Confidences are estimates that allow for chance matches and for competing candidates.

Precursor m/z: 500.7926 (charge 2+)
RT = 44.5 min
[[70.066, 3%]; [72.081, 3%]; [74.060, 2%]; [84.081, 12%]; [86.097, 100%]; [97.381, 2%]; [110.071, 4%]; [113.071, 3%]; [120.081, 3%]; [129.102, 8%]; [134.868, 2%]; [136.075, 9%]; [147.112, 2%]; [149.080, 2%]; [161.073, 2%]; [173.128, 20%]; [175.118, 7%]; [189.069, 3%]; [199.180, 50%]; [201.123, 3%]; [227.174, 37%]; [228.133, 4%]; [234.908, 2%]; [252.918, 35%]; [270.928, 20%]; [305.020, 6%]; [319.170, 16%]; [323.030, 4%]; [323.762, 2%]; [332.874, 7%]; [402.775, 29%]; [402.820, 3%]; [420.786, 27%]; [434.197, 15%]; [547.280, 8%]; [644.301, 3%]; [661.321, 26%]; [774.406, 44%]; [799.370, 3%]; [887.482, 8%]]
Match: ILLNIN[+0.9840]GSR (almost certain, 99%)
Modifications: deamidation on N6; Chemical formula: C43H77N13O14; Monoisotopic mass: 999.5713 Da; Mass error: -0.6 ppm; Share of listed intensity explained: 59%; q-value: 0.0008; Order not shown by the fragments: G7-S8
Explained peaks:
y1 175.118
y3 319.170
y4 434.197
y5 547.280
y6 661.321
y7 774.406
y8 887.482
b2 227.174
y6-NH3 644.301
a2 199.180
int LN 228.133
Imm-L/I 86.097

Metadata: Organism: Saccharomyces cerevisiae. The sample: strain: BY4741; material: cells; genotype: NAT3-protein A tagged; treatment: bait Nat3p (NatB); extract: IgG affinity purification of translating ribosomes (sel-TRAP). Enzyme used for proteolysis: trypsin. For these measurements the instrument was Q Exactive and fragmentation was done by HCD.